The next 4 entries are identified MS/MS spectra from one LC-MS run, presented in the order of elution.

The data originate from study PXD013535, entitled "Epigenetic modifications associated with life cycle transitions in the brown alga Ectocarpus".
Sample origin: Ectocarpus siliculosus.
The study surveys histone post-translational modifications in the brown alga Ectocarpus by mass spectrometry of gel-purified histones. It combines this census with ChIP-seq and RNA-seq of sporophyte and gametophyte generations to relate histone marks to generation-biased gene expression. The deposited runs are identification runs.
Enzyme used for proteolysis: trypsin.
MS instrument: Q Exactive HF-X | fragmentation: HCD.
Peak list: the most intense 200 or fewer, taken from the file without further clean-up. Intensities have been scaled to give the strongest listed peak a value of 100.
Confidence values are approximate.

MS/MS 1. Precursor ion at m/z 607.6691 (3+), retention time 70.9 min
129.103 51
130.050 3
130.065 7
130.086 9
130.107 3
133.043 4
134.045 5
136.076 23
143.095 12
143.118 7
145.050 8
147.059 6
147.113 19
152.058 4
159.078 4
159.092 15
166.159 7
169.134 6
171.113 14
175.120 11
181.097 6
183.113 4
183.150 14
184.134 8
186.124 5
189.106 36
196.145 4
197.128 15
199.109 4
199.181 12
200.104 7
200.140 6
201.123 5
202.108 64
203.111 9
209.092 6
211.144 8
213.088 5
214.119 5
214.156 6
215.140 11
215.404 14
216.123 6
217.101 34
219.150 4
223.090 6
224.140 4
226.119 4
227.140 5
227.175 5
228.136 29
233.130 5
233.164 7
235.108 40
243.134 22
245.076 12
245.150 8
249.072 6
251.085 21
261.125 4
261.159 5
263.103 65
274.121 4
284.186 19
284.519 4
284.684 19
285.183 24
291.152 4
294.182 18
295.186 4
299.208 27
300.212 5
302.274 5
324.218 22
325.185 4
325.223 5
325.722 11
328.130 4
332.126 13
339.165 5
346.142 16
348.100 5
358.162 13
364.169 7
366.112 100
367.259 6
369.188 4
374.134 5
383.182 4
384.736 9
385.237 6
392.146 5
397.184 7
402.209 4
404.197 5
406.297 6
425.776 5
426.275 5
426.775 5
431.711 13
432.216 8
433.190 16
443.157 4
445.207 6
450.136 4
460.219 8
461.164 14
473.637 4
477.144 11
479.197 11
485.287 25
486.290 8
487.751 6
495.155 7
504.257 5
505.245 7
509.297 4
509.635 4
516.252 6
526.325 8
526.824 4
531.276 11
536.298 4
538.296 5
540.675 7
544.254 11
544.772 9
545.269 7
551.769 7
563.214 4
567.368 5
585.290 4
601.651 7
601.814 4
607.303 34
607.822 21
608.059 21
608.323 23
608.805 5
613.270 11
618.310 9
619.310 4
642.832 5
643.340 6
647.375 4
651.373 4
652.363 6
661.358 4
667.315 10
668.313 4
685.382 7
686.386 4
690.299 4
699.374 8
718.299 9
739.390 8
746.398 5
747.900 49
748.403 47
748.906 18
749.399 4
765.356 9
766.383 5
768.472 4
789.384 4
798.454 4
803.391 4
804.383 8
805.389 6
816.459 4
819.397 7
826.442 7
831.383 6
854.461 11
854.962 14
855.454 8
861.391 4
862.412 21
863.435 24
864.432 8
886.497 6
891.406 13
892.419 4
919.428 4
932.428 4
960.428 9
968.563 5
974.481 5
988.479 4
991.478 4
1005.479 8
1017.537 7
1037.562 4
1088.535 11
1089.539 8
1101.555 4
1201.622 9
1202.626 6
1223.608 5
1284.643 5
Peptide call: LGGVPLGSYRDGIEIFK
Estimated confidence: 90%
Runners-up: n/a
Precursor error: +1.2 ppm | Explained intensity: 17% | Source protein: Similar to Uncharacterized protein conserved in bacteria with a cystatin-like fold (Esi_0027_0134, D7FUG0) | Position in protein: 632-648
Matched peaks: 147.11 y1 | 294.18 y2 | 1284.64 y11 | 642.83 y11++ | 699.37 y12++ | 747.90 y13++ | 854.46 y16++ | 171.11 b2 | 228.14 b3 | 643.34 b13++ | 129.10 y1-H2O | 130.09 y1-NH3 | 739.39 y13-NH3++ | 826.44 b9-H2O | 143.12 a2 | 200.14 a3 | 136.08 immonium Y | 295.19 y2 isotope | 748.40 y13++ isotope | 748.91 y13++ 2nd isotope | 854.96 y16++ isotope

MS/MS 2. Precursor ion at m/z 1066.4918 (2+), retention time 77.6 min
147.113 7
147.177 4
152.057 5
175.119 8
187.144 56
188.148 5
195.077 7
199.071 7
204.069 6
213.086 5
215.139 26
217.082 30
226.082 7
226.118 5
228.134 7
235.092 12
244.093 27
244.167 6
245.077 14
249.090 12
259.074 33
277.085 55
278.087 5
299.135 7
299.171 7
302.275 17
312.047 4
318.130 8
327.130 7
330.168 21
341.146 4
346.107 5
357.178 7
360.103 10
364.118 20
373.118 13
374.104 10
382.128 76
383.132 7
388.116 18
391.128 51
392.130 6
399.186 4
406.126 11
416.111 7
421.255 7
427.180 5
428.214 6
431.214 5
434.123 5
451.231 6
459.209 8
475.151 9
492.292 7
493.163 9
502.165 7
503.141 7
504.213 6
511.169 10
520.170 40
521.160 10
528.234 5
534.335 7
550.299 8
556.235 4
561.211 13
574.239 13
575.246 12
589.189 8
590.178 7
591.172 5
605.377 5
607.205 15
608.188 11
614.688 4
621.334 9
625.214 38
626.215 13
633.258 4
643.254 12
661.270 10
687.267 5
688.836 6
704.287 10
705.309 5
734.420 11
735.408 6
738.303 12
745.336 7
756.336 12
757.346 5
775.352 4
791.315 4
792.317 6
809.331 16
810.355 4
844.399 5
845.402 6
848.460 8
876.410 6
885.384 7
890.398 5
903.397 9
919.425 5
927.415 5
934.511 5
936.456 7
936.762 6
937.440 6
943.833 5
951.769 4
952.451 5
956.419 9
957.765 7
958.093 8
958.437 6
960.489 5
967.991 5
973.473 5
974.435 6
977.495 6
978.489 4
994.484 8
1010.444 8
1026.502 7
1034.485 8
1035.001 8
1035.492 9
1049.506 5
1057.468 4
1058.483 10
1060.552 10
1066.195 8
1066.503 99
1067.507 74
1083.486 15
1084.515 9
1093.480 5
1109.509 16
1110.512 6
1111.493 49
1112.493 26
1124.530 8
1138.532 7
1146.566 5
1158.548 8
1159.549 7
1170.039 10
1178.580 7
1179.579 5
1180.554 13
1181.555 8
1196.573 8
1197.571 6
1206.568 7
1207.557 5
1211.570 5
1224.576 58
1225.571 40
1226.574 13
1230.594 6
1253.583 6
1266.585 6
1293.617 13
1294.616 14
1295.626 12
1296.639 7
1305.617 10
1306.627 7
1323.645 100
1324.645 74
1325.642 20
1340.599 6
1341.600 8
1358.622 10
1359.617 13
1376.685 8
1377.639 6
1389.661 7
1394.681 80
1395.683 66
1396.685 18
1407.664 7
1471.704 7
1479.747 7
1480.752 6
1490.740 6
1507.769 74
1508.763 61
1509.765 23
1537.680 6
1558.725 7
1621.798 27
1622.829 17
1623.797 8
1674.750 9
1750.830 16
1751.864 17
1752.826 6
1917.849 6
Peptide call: TLDEDSIEAHLVAINEM[+15.9949]ES
Estimated confidence: 99%
Runners-up: n/a
Precursor error: +3.0 ppm | Explained intensity: 64% | Source protein: Proteasome subunit alpha type (Esi_0188_0013, D7FPB2) | Position in protein: 226-244
Matched peaks: 235.09 y2 | 382.13 y3 | 511.17 y4 | 625.21 y5 | 738.30 y6 | 809.33 y7 | 1158.55 y10 | 1358.62 y12 | 1471.70 y13 | 1558.73 y14 | 1917.85 y17 | 215.14 b2 | 330.17 b3 | 459.21 b4 | 574.24 b5 | 661.27 b6 | 903.40 b8 | 974.44 b9 | 1111.49 b10 | 1224.58 b11 | 1323.65 b12 | 1394.68 b13 | 1507.77 b14 | 1621.80 b15 | 1750.83 b16 | 217.08 y2-H2O | 318.13 y3-CH4SO | 364.12 y3-H2O | 493.16 y4-H2O | 607.21 y5-H2O | 608.19 y5-NH3 | 745.34 y7-CH4SO | 791.32 y7-H2O | 792.32 y7-NH3 | 890.40 y8-H2O | 1211.57 y11-H2O | 1340.60 y12-H2O | 1341.60 y12-NH3 | 556.24 b5-H2O | 643.25 b6-H2O | 756.34 b7-H2O | 885.38 b8-H2O | 956.42 b9-H2O | 1093.48 b10-H2O | 1206.57 b11-H2O | 1305.62 b12-H2O | 1376.69 b13-H2O | 688.84 b13-H2O++ | 187.14 a2 | 431.21 a4 | 1034.49 precursor-CH4SO++ | 226.08 int(NE-H2O) | 228.13 int(IN) | 244.09 int(NE) | 245.08 int(DE) | 249.09 int(EM[+15.9949]-CO) | 259.07 int(EM[+15.9949]-H2O) | 277.09 int(EM[+15.9949]) | 299.17 int(AIN) | 357.18 int(INE) | 360.10 int(DED) | 373.12 int(NEM[+15.9949]-H2O) | 388.12 int(EM[+15.9949]E-H2O) | 391.13 int(NEM[+15.9949]) | 406.13 int(EM[+15.9949]E) | 421.26 int(AHLV) | 428.21 int(AINE) | 451.23 int(IEAH) | 504.21 int(INEM[+15.9949]) | 520.17 int(NEM[+15.9949]E) | 188.15 a2 isotope | 278.09 int(EM[+15.9949]) isotope | 383.13 y3 isotope | 392.13 int(NEM[+15.9949]) isotope | 626.22 y5 isotope | 1112.49 b10 isotope | 1159.55 y10 isotope | 1225.57 b11 isotope | 1226.57 b11 2nd isotope | 1306.63 b12-H2O isotope | 1324.65 b12 isotope | 1325.64 b12 2nd isotope | 1359.62 y12 isotope | 1395.68 b13 isotope | 1396.69 b13 2nd isotope | 1508.76 b14 isotope | 1509.77 b14 2nd isotope

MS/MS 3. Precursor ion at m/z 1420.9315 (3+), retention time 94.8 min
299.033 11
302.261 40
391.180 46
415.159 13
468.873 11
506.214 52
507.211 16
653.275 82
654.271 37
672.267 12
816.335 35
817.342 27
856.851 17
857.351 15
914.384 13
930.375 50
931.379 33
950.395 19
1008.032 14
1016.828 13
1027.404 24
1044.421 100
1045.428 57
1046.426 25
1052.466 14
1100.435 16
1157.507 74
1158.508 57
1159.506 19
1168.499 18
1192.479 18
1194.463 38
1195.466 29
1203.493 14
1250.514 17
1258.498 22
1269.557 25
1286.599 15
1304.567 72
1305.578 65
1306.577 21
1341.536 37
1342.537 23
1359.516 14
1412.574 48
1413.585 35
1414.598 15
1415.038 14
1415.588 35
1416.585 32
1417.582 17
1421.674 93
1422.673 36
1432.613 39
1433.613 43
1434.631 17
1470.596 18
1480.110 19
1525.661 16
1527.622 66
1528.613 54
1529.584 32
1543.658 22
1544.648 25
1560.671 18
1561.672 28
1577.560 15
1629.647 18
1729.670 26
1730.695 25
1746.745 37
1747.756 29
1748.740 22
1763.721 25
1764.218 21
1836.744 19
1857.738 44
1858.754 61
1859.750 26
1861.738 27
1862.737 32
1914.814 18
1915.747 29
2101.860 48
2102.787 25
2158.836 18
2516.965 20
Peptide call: GGMDSAAFGREDFADTTQGGEGGGGADWQQFLNNYFDDKE
Estimated confidence: 90%
Runners-up: n/a
Precursor error: +1.2 ppm | Explained intensity: 67% | Source protein: 30S ribosomal protein S1 (Esi_0038_0064, D8LLY2) | Position in protein: 710-749
Matched peaks: 391.18 y3 | 506.21 y4 | 653.28 y5 | 816.34 y6 | 930.38 y7 | 1044.42 y8 | 1157.51 y9 | 1304.57 y10 | 1432.61 y11 | 1560.67 y12 | 1746.75 y13 | 1052.47 y18++ | 950.40 b10 | 1194.46 b12 | 1341.54 b13 | 1412.57 b14 | 1527.62 b15 | 1729.67 b17 | 1857.74 b18 | 1914.81 b19 | 1415.04 b29++ | 1027.40 y8-NH3 | 1415.59 y11-NH3 | 1543.66 y12-NH3 | 1525.66 y28-NH3++ | 856.85 b17-NH3++ | 1470.60 b30-NH3++ | 817.34 y6 isotope | 857.35 b17-NH3++ isotope | 931.38 y7 isotope | 1045.43 y8 isotope | 1046.43 y8 2nd isotope | 1158.51 y9 isotope | 1159.51 y9 2nd isotope | 1195.47 b12 isotope | 1305.58 y10 isotope | 1306.58 y10 2nd isotope | 1342.54 b13 isotope | 1413.59 b14 isotope | 1414.60 b14 2nd isotope | 1416.59 y11-NH3 isotope | 1417.58 y11-NH3 2nd isotope | 1433.61 y11 isotope | 1528.61 b15 isotope | 1544.65 y12-NH3 isotope | 1561.67 y12 isotope | 1747.76 y13 isotope | 1858.75 b18 isotope | 1859.75 b18 2nd isotope

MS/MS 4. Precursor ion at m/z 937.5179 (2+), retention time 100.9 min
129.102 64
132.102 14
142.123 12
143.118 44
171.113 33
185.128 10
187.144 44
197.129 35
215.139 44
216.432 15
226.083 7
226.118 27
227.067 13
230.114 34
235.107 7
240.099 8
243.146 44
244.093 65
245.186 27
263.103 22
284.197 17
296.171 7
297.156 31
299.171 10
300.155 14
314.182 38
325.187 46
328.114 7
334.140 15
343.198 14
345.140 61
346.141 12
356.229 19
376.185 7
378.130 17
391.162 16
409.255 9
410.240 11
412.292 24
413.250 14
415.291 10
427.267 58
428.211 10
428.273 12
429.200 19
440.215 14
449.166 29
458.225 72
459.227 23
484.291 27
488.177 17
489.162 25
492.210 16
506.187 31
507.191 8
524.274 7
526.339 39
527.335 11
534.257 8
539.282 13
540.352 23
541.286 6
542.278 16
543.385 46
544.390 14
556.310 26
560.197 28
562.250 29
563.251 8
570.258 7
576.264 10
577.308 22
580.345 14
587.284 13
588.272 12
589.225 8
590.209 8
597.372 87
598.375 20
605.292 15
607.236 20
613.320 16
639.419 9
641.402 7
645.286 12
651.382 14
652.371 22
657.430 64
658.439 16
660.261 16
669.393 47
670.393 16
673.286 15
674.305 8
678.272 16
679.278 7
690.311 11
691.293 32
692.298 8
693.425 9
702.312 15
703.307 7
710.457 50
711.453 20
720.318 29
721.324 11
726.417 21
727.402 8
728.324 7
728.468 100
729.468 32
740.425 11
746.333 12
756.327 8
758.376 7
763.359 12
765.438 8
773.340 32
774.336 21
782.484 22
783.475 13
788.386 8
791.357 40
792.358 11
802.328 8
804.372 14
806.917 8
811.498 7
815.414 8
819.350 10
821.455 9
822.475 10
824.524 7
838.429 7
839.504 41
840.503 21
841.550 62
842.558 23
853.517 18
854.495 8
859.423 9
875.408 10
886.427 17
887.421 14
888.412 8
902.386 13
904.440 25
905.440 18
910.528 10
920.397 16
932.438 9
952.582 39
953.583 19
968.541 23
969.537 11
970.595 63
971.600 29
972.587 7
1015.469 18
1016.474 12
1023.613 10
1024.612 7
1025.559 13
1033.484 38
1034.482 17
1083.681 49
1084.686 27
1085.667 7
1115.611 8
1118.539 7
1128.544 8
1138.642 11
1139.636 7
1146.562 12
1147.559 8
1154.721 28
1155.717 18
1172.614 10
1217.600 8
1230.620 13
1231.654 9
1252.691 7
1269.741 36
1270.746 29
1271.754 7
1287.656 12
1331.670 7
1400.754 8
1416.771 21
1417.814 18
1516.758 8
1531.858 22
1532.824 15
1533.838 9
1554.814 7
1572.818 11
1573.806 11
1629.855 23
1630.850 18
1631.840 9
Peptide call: LTQDFDALEIANKIGII
Estimated confidence: 99%
Runners-up: n/a
Precursor error: +0.8 ppm | Explained intensity: 49% | Source protein: Large ribosomal subunit protein uL23 N-terminal domain-containing protein (Esi_0184_0026, D7FP15) | Position in protein: 128-144
Matched peaks: 132.10 y1 | 245.19 y2 | 415.29 y4 | 543.39 y5 | 657.43 y6 | 728.47 y7 | 841.55 y8 | 970.60 y9 | 1083.68 y10 | 1154.72 y11 | 1269.74 y12 | 215.14 b2 | 343.20 b3 | 458.23 b4 | 605.29 b5 | 720.32 b6 | 791.36 b7 | 904.44 b8 | 1033.48 b9 | 1146.56 b10 | 1217.60 b11 | 1572.82 b14 | 1629.86 b15 | 284.20 y3-H2O | 824.52 y8-NH3 | 952.58 y9-H2O | 197.13 b2-H2O | 325.19 b3-H2O | 440.22 b4-H2O | 587.28 b5-H2O | 588.27 b5-NH3 | 702.31 b6-H2O | 773.34 b7-H2O | 886.43 b8-H2O | 1015.47 b9-H2O | 1554.81 b14-H2O | 806.92 b15-NH3++ | 187.14 a2 | 763.36 a7 | 299.17 int(IAN) | 300.16 int(DAL) | 314.18 int(ANK) | 334.14 int(FDA) | 345.14 int(TQD) | 356.23 int(NKI) | 378.13 int(DFD) | 391.16 int(QDF) | 412.29 int(KIGI) | 413.25 int(NKIG) | 427.27 int(IANK) | 428.21 int(EIAN) | 429.20 int(DALE) | 449.17 int(DFDA) | 492.21 int(TQDF) | 506.19 int(QDFD) | 346.14 int(TQD) isotope | 428.27 int(IANK) isotope | 459.23 b4 isotope | 507.19 int(QDFD) isotope | 544.39 y5 isotope | 658.44 y6 isotope | 721.32 b6 isotope | 729.47 y7 isotope | 792.36 b7 isotope | 842.56 y8 isotope | 905.44 b8 isotope | 953.58 y9-H2O isotope | 971.60 y9 isotope | 1016.47 b9-H2O isotope | 1034.48 b9 isotope | 1084.69 y10 isotope | 1147.56 b10 isotope | 1155.72 y11 isotope | 1270.75 y12 isotope | 1271.75 y12 2nd isotope | 1630.85 b15 isotope | 1631.84 b15 2nd isotope